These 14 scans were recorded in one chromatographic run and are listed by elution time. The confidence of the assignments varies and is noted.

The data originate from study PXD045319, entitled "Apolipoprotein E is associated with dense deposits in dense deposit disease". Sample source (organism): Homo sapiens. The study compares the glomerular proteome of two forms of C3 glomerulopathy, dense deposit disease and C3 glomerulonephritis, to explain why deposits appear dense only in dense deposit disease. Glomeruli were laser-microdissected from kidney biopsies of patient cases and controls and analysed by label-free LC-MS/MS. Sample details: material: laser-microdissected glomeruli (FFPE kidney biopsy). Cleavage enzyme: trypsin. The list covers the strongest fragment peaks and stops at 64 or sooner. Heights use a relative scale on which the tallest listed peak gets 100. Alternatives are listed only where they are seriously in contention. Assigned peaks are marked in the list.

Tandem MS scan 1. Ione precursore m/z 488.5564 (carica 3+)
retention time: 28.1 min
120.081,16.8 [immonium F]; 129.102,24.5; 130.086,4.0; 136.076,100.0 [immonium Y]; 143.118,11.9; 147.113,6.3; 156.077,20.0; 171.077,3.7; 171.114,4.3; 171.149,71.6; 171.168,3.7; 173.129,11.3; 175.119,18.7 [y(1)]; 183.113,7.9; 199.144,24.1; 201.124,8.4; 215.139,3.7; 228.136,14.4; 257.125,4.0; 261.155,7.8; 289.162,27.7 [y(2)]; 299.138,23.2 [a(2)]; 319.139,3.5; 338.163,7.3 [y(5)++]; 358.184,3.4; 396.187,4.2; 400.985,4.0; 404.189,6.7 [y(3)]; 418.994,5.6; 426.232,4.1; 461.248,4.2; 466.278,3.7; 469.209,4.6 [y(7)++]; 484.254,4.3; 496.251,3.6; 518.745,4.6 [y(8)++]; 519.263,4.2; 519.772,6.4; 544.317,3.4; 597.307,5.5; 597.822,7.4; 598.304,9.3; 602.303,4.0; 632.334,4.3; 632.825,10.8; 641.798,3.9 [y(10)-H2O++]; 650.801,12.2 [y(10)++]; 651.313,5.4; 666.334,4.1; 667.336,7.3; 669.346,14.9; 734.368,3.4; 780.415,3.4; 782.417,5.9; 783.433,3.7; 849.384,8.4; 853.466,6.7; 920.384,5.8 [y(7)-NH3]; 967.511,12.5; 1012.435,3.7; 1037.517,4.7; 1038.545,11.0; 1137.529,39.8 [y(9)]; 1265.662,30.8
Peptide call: YYTVFDRDN(deam)NR
Confidence: 90%
Runners-up: YYTVFDRDNN(deam)R, 5%
The peaks do not settle the modification site.
PTMs: deamidation on N9; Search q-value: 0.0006; Protein match: Cathepsin D (CTSD, P07339); Taxon: Homo sapiens; Stretches of unproven order: F5-D6, R7-D8

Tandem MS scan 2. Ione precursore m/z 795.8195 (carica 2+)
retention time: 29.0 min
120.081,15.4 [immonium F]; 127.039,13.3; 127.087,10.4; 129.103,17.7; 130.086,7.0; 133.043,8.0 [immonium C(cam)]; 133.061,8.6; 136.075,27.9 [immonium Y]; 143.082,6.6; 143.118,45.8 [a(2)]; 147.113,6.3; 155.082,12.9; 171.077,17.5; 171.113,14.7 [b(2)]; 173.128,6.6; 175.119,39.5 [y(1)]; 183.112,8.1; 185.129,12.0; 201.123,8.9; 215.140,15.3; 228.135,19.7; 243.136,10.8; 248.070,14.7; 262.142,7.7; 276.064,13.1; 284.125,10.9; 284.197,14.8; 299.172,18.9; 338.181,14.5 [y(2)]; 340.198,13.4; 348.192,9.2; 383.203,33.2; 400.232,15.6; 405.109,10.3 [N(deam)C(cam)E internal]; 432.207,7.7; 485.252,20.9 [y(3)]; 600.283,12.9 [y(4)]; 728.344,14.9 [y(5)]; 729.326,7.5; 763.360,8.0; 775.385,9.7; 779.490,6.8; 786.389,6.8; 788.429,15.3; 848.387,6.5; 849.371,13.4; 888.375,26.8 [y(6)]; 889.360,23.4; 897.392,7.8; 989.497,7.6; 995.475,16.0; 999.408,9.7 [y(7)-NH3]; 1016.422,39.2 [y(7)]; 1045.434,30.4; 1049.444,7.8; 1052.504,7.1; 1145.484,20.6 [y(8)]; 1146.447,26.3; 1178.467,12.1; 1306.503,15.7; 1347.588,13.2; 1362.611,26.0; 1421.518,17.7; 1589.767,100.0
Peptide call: GLN(deam)C(cam)EQC(cam)QDFYR
Confidence: 40%
Runners-up: none

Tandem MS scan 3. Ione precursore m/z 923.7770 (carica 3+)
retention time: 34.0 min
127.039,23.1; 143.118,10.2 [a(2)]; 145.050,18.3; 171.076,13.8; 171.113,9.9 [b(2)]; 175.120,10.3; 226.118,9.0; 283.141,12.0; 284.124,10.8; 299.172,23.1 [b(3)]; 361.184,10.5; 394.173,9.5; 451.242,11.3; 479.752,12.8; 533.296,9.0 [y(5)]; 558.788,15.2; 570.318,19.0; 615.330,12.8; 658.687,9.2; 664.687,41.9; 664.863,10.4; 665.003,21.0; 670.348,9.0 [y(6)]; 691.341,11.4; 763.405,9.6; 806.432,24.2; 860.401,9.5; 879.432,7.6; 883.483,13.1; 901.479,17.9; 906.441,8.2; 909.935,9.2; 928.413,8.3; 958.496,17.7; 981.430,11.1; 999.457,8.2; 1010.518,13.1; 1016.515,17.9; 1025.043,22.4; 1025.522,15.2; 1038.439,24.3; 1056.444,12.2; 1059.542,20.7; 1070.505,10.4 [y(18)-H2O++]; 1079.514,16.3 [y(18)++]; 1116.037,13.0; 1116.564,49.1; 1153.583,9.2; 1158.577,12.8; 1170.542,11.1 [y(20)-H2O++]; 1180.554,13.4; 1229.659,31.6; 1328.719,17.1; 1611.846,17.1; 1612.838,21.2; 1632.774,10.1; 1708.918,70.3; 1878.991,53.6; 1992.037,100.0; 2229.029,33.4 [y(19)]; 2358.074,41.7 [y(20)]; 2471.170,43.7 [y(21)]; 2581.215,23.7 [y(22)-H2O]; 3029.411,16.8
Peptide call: VAQLEAQC(cam)QEPC(cam)KDTVQ(deam)IHDITGK
Confidence: 20%
Runners-up: VAQLEAQC(cam)Q(deam)EPC(cam)KDTVQIHDITGK, 15%; VAQLEAQ(deam)C(cam)QEPC(cam)KDTVQIHDITGK, 15%
The peaks do not settle the modification site.

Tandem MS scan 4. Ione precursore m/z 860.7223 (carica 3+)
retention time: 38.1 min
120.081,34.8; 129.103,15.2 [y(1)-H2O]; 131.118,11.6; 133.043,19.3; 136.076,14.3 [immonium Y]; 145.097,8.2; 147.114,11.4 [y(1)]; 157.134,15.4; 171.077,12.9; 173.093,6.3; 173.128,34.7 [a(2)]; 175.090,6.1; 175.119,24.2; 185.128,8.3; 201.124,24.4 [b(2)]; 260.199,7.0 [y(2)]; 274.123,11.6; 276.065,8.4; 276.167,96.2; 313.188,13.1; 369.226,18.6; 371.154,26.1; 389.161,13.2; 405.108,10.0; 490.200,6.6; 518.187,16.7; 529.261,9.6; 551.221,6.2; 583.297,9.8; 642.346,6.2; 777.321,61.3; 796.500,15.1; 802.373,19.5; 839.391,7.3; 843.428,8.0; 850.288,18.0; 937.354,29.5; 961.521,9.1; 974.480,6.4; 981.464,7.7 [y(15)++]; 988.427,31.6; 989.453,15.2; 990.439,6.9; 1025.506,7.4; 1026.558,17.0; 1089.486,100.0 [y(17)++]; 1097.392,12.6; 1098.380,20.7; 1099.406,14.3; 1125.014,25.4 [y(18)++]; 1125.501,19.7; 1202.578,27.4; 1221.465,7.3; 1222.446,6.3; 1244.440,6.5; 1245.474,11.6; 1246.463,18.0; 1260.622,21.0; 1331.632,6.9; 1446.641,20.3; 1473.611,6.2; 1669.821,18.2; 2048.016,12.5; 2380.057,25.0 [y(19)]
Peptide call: SLMASEEEYSTKEDK(ac)YEEEIK
Confidence: 20%
Runners-up: SLMASEEEYSTK(ac)EDKYEEEIK, 15%
The peaks do not settle the modification site.

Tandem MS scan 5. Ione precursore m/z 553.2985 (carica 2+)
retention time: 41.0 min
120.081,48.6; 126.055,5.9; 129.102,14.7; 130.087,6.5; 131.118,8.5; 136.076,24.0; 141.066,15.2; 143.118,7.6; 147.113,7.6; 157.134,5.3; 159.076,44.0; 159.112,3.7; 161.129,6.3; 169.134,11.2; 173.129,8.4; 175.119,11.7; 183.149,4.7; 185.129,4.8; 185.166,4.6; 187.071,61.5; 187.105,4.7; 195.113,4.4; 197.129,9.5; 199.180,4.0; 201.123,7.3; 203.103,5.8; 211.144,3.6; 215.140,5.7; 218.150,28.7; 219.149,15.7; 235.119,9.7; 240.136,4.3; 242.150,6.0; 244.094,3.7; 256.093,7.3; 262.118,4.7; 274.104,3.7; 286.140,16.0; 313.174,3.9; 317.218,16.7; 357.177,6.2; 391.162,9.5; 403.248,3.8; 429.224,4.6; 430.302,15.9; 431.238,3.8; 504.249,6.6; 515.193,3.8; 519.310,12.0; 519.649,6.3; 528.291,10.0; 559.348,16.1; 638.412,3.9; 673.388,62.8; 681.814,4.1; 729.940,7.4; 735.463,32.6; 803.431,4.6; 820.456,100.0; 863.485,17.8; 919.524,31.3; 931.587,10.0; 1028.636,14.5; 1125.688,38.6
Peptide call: unknown

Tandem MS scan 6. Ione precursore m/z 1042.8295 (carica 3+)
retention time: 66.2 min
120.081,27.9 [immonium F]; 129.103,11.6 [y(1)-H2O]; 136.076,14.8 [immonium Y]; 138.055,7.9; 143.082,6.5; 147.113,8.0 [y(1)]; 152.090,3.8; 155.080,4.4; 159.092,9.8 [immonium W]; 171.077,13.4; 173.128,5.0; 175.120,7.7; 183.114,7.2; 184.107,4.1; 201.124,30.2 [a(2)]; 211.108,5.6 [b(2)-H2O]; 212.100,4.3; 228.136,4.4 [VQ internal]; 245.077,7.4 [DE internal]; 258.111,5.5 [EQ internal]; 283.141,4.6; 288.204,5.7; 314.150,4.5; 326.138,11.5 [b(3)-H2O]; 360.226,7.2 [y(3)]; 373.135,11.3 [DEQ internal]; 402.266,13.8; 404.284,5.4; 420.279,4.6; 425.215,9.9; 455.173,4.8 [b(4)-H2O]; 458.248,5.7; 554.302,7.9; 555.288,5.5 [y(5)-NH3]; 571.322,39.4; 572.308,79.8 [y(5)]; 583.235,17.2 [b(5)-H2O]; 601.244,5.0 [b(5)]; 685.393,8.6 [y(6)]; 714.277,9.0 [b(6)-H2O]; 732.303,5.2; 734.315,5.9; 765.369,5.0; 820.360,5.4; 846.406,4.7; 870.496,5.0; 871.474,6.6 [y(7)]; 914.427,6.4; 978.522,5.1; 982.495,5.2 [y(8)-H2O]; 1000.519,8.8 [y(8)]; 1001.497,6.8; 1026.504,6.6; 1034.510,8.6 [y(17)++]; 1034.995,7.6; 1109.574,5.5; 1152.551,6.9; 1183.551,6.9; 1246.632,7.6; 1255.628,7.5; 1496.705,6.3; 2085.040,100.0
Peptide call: EVDEQMLN(deam)VQNKNSSYFVEWIPN(deam)NVK
Confidence: 30%
Runners-up: EVDEQMLNVQNKN(deam)SSYFVEWIPN(deam)NVK, 20%; EVDEQMLNVQN(deam)KNSSYFVEWIPN(deam)NVK, 20%; EVDEQMLNVQ(deam)NKNSSYFVEWIPN(deam)NVK, 10%
The peaks do not settle the modification site.

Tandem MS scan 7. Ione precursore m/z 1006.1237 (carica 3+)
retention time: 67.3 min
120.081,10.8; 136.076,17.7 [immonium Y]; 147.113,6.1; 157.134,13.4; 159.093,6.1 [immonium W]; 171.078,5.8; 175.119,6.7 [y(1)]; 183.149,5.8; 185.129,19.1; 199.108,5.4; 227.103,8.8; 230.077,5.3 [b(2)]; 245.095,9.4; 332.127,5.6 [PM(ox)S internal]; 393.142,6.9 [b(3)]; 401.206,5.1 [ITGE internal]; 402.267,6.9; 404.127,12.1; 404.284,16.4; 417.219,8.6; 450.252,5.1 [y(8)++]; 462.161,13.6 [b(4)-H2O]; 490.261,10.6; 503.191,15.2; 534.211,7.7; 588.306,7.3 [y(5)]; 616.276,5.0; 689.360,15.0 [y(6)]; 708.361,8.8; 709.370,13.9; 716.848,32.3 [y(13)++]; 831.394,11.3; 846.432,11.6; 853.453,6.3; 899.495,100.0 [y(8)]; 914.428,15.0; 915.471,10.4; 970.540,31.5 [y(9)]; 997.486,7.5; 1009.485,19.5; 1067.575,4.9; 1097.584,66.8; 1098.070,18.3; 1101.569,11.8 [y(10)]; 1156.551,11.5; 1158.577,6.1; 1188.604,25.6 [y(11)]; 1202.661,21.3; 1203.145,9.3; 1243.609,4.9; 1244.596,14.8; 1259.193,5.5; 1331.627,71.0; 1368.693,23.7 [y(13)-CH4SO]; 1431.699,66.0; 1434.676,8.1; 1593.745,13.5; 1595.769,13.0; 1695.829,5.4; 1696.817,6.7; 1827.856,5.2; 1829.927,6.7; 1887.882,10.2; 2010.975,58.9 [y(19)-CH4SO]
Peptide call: NDYSYWLSTPEPMPM(ox)SMAPITGENIR
Confidence: 75%
Runners-up: NDYSYWLSTPEPMP(ox)MSMAPITGENIR, 10%
The peaks do not settle the modification site.
Protein match: Collagen alpha-1(IV) chain (COL4A1, P02462); Taxon: Homo sapiens

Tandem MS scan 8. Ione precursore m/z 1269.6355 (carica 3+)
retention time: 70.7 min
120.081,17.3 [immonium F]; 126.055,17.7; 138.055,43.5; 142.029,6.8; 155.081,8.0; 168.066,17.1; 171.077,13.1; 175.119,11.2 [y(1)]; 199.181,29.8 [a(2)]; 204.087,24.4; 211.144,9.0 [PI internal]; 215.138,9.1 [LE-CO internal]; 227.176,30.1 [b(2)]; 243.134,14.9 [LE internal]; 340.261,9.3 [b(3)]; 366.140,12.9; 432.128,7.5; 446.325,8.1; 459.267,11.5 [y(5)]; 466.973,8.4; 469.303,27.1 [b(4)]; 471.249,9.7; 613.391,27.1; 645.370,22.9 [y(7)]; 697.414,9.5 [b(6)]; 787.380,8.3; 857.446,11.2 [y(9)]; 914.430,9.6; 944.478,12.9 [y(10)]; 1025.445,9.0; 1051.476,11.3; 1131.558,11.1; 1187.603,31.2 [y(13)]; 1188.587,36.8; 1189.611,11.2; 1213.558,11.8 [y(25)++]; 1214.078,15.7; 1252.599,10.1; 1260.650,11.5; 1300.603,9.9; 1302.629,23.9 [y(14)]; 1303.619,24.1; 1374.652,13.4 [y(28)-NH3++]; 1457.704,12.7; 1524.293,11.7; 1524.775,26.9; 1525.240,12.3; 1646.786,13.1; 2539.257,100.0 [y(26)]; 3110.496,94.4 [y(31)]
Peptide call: LILELDPTFEPIPTHM(ox)NALGSQAN(deam)GSVSPDSVGGGLR
Confidence: 45%
Runners-up: LILELDPTFEPIP(ox)THMNALGSQAN(deam)GSVSPDSVGGGLR, 15%
The peaks do not settle the modification site.

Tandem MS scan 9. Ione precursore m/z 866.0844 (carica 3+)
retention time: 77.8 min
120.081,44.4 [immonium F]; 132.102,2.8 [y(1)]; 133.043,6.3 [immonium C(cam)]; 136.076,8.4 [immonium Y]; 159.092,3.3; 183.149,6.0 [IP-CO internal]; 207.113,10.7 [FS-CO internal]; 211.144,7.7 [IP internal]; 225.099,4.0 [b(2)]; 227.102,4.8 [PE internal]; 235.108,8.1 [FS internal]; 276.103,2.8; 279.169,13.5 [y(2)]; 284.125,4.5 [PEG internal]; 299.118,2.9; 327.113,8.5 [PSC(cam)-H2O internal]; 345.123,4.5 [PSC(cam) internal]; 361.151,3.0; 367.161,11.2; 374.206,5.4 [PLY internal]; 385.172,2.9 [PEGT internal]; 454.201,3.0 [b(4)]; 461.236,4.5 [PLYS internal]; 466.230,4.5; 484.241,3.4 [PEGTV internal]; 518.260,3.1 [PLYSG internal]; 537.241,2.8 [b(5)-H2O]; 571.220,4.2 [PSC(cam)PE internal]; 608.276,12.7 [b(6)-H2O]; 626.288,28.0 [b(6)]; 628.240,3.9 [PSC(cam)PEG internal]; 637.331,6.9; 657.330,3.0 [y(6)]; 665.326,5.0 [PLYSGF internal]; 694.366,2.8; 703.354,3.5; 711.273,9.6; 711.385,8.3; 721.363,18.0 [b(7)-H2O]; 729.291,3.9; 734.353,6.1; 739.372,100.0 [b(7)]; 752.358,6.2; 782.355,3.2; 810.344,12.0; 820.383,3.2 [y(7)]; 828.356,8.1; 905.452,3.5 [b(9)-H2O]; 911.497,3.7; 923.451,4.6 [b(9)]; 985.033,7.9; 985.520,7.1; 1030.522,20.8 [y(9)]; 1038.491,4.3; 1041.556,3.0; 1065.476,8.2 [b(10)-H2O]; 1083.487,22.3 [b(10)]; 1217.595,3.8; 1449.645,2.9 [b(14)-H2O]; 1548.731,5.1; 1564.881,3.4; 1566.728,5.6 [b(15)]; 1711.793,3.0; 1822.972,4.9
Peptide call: HSQTTAIPSC(cam)PEGTVPLYSGFSFL
Confidence: 90%
Runners-up: none
PTMs: carbamidomethylation on C10; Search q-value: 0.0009; Protein match: Collagen alpha-3(IV) chain (COL4A3, Q01955); Taxon: Homo sapiens; Cleavage: one end was not made by the enzyme; Stretches of unproven order: H1-S2, Q3-T4, T5-A6, P8-S9, P11-V15, P16-L17, S19-S22

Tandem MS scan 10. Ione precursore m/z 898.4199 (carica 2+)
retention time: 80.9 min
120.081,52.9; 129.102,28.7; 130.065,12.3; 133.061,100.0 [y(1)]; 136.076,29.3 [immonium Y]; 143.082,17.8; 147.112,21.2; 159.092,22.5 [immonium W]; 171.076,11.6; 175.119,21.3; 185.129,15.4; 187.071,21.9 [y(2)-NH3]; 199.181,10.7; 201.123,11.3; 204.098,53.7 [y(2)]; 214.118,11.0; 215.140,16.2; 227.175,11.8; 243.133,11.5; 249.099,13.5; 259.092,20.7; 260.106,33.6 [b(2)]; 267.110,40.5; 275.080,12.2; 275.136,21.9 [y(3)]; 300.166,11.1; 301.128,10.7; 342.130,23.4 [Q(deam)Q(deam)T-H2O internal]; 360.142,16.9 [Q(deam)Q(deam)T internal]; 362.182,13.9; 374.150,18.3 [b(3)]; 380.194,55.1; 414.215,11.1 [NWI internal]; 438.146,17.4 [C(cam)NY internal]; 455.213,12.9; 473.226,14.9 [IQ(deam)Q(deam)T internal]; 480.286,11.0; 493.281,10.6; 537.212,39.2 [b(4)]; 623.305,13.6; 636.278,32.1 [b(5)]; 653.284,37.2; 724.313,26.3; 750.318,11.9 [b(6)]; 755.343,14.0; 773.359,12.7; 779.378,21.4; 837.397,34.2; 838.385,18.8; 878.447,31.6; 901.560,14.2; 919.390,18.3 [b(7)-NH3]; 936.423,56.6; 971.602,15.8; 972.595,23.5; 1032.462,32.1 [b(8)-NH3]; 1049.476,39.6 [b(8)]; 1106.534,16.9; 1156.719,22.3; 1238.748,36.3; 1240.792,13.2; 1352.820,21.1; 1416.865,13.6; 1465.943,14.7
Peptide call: VC(cam)NYVNWIQ(deam)Q(deam)TIAAN
Confidence: 85%
Runners-up: none
PTMs: carbamidomethylation on C2, deamidation on Q9 and deamidation on Q10; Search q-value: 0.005; Protein match: Trypsin (P00761); Taxon: Sus scrofa; Stretches of unproven order: V1-C2, W7-I8, Q9-I12

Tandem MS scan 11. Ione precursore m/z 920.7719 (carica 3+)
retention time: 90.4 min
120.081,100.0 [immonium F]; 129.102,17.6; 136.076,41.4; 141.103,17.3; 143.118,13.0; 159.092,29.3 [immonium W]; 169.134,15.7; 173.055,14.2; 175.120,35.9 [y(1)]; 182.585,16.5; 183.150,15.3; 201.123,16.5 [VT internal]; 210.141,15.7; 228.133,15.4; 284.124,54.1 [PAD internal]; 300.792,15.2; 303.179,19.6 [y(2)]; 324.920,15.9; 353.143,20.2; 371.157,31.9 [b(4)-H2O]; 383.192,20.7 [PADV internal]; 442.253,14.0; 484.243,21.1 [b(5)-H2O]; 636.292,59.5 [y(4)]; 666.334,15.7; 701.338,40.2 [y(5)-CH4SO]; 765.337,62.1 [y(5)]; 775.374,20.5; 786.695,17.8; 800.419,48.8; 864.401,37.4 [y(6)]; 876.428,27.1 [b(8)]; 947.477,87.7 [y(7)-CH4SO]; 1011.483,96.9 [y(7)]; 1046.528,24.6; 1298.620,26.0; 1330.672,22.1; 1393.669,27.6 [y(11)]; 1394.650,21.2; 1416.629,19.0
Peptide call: ESATITC(cam)LVTGFSPADVFVQ(deam)WM(ox)QR
Confidence: 80%
Runners-up: ESATITC(cam)LVTGFSPADVFVQ(deam)W(ox)MQR, 10%
The peaks do not settle the modification site.

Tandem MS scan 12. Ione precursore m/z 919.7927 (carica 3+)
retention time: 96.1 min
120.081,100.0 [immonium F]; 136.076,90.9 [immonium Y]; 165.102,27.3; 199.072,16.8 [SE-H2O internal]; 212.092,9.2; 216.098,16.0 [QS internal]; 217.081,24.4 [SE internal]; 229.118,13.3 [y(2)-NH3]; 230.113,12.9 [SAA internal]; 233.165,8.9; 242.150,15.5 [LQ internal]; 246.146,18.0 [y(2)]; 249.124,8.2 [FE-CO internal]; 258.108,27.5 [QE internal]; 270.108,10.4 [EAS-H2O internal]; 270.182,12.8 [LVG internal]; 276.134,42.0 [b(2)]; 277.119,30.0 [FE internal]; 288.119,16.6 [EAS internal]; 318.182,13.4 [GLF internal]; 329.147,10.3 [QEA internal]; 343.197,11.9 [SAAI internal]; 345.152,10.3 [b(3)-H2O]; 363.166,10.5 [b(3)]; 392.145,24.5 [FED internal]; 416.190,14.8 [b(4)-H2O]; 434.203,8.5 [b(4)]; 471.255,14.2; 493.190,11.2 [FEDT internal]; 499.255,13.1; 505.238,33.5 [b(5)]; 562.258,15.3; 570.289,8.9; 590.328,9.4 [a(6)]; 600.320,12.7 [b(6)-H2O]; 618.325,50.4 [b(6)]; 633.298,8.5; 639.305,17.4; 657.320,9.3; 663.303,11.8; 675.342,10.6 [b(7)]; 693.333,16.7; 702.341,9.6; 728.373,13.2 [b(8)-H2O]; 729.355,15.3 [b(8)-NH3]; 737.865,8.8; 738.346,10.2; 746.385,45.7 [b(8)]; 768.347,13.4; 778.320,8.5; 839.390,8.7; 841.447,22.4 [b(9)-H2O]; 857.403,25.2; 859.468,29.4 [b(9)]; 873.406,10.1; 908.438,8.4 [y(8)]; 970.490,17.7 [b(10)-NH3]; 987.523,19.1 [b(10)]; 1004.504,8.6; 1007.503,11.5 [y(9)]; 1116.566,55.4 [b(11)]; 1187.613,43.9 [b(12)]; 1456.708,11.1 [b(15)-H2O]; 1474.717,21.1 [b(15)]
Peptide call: FQSAAIGALQEASEAYLVGLFEDTNL
Confidence: 99%
Runners-up: none
PTMs: none; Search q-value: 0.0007; Protein match: Histone H3.3 (H3-3A, P84243); Taxon: Homo sapiens; Cleavage: one end was not made by the enzyme; Stretches of unproven order: F1-Q2, S13-A15, Y16-L17, G19-T24, N25-L26

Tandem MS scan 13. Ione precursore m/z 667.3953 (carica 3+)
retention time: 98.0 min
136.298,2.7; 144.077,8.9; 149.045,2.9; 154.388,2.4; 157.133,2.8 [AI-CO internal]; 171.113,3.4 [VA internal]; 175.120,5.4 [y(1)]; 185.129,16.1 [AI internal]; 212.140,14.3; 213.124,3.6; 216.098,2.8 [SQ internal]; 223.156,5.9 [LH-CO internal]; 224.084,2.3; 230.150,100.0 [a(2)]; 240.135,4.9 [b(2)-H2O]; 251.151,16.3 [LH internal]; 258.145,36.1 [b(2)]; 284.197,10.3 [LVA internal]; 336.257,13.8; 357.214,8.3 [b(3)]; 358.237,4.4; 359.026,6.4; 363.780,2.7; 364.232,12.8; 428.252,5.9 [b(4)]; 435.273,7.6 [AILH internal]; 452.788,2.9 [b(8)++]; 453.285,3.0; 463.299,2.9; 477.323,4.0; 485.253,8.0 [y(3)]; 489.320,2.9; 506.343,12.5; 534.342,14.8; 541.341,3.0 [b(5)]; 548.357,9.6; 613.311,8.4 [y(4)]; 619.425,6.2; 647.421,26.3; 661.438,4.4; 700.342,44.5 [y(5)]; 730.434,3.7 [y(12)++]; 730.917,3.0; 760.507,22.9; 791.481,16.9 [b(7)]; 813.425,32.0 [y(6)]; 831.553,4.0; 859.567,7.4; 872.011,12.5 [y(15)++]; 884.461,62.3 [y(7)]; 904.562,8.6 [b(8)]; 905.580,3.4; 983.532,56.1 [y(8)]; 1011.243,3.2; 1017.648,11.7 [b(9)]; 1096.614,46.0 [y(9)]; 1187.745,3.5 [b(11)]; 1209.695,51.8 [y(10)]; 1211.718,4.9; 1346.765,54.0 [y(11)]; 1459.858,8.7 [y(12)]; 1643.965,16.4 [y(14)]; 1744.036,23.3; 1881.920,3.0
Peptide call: (cam)-SLVAILHLLVALSQYFR
Confidence: 70%
Runners-up: none

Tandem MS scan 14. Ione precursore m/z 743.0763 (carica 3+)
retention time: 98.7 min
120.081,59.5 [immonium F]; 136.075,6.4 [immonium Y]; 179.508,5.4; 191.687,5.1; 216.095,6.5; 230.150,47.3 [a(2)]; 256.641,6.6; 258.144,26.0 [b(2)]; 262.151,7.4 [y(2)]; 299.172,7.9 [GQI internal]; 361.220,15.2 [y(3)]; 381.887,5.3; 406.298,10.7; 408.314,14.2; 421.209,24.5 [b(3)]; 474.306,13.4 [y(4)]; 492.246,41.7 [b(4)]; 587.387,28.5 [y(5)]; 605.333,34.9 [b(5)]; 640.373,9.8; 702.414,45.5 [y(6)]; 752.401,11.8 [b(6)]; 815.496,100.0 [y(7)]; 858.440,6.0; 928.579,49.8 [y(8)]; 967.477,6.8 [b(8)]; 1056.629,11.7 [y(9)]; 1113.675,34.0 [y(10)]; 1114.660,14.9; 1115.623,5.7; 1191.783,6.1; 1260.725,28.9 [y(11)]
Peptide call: (cam)-SLYAIFSQFGQILDILVSR
Confidence: 70%
Runners-up: none